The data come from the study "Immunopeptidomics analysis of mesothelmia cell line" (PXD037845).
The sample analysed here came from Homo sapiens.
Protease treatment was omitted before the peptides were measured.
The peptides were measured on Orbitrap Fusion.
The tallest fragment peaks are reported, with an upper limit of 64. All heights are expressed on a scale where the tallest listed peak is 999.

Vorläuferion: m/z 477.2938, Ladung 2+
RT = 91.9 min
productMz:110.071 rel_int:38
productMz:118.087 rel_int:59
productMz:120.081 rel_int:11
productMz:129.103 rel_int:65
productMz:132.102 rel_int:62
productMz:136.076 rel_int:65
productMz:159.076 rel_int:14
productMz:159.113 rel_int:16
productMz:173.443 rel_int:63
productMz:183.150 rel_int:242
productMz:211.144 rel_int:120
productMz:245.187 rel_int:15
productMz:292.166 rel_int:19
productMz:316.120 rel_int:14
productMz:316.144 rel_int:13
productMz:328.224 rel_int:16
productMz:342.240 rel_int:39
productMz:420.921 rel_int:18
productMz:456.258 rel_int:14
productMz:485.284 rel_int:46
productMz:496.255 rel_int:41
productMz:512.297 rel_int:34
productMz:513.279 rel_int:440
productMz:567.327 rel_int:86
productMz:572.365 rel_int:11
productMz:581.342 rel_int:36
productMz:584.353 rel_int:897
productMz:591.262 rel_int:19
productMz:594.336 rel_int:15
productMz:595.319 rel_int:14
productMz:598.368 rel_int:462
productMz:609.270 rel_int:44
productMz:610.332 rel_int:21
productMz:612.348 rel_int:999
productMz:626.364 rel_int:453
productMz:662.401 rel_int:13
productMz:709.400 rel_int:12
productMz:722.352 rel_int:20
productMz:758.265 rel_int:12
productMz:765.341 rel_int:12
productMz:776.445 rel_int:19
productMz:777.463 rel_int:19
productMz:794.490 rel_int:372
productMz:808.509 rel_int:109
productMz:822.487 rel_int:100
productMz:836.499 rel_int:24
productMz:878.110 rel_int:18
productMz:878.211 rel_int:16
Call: RELGGVPII
Match confidence: 99%
Theoretical neutral mass: 952.5706 Da | Precursor mass error: +2.6 ppm | Share of listed intensity explained: 58% | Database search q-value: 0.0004 | From protein: Armadillo repeat-containing X-linked protein 1 (ARMCX1, Q9P291) | Position in protein: 244-252 | Species: Homo sapiens | Stretches of unproven order: R1-G4
Marked peaks:
productMz:110.071 rel_int:38 id:?
productMz:118.087 rel_int:59 id:?
productMz:120.081 rel_int:11 id:?
productMz:129.103 rel_int:65 id:?
productMz:132.102 rel_int:62 id:y1
productMz:136.076 rel_int:65 id:?
productMz:159.076 rel_int:14 id:?
productMz:159.113 rel_int:16 id:?
productMz:173.443 rel_int:63 id:?
productMz:183.150 rel_int:242 id:?
productMz:211.144 rel_int:120 id:?
productMz:245.187 rel_int:15 id:y2
productMz:292.166 rel_int:19 id:?
productMz:316.120 rel_int:14 id:?
productMz:316.144 rel_int:13 id:?
productMz:328.224 rel_int:16 id:?
productMz:342.240 rel_int:39 id:y3
productMz:420.921 rel_int:18 id:?
productMz:456.258 rel_int:14 id:b4
productMz:485.284 rel_int:46 id:a5
productMz:496.255 rel_int:41 id:b5-NH3
productMz:512.297 rel_int:34 id:?
productMz:513.279 rel_int:440 id:b5
productMz:567.327 rel_int:86 id:?
productMz:572.365 rel_int:11 id:?
productMz:581.342 rel_int:36 id:?
productMz:584.353 rel_int:897 id:a6
productMz:591.262 rel_int:19 id:?
productMz:594.336 rel_int:15 id:b6-H2O
productMz:595.319 rel_int:14 id:b6-NH3
productMz:598.368 rel_int:462 id:?
productMz:609.270 rel_int:44 id:?
productMz:610.332 rel_int:21 id:?
productMz:612.348 rel_int:999 id:b6
productMz:626.364 rel_int:453 id:?
productMz:662.401 rel_int:13 id:?
productMz:709.400 rel_int:12 id:b7
productMz:722.352 rel_int:20 id:?
productMz:758.265 rel_int:12 id:?
productMz:765.341 rel_int:12 id:?
productMz:776.445 rel_int:19 id:?
productMz:777.463 rel_int:19 id:?
productMz:794.490 rel_int:372 id:a8
productMz:808.509 rel_int:109 id:?
productMz:822.487 rel_int:100 id:b8
productMz:836.499 rel_int:24 id:?
productMz:878.110 rel_int:18 id:?
productMz:878.211 rel_int:16 id:?